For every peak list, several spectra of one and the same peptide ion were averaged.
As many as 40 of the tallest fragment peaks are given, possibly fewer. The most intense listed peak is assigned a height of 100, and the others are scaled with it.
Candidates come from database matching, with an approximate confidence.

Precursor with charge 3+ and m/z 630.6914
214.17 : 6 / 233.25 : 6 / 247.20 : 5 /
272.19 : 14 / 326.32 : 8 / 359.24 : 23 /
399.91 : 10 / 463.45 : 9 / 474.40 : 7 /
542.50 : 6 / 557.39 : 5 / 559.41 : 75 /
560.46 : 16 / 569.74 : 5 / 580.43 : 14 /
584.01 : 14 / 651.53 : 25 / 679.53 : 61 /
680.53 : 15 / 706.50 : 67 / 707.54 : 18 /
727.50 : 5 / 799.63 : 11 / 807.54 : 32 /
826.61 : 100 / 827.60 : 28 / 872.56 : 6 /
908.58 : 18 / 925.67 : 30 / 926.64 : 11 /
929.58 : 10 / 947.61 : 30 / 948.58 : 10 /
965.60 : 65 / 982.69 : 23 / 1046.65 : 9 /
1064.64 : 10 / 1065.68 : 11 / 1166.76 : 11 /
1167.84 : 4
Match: VLRPGGVFVGTTFLSSPR
Conf.: high, 99%
PTMs: none
Chemical formula: C87H140N24O23
Monoisotopic mass: 1889.0523 Da
Matched intensity: 90%
Cleavages seen: 10 of 17
Ions assigned: y2 +PR = 272.19, y3 +S = 359.24, y5 +LS = 559.41, y6 +F = 706.50, y7 +T = 807.54, y8 +T = 908.58, y9 +G = 965.60, y10 +V = 1064.64, b6 = 580.43, b7 +V = 679.53, b8 +F = 826.61, b9 +V = 925.67, b9++ = 463.45, b10 +G = 982.69, y9-H2O = 947.61, y9-H2O++ = 474.40, y10-H2O = 1046.65, b11-H2O = 1065.68, b12-H2O = 1166.76, b12-H2O++ = 584.01, a7 = 651.53, y5 M+1 = 560.46, b7 M+1 = 680.53, y6 M+1 = 707.54, b8 M+1 = 827.60, b9 M+1 = 926.64, y9-H2O M+1 = 948.58, b12-H2O M+1 = 1167.84

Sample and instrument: Derived from Zea mays. The spectra were recorded with HCD fragmentation. Fragment tolerance: 0.5 m/z.